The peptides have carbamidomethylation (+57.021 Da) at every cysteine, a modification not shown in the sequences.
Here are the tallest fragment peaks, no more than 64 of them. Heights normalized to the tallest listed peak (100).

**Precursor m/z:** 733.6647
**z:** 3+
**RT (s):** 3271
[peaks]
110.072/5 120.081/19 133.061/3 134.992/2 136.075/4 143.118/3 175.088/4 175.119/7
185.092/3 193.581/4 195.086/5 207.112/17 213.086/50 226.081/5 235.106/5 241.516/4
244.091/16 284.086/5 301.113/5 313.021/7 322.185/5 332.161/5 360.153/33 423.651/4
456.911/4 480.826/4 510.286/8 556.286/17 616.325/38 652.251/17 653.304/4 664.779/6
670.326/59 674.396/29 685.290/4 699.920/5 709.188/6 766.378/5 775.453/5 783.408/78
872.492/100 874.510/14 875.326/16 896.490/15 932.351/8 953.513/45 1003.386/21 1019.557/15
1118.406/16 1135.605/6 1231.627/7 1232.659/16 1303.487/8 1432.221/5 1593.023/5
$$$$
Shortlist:
* AMEHGSFDGADQGLLNSFFR (0.99)
Elemental formula: C96H139N27O31S | Precursor error: -5.8 ppm | Matched intensity: 49% | Bonds covered: 11 of 19 | Species: Homo sapiens | Stretches of unproven order: A1-D8, S17-F18
Fragment assignments: y6 (783.41), y5 (670.33), y8 (953.51), b10 (1003.39), F immonium (120.08), b13++ (652.25), int. SF-CO (207.11), y4 (556.29), b8 (875.33), int. DQ (244.09), b11 (1118.41), y7 (896.49), b9 (932.35), b13 (1303.49), y1 (175.12), y6-NH3 (766.38), y2 (322.19), int. SF (235.11), int. DQG (301.11), H immonium (110.07), int. HG (195.09), y5-NH3 (653.30), a2 (175.09)

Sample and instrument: Sample source (organism): Homo sapiens. These are HCD spectra.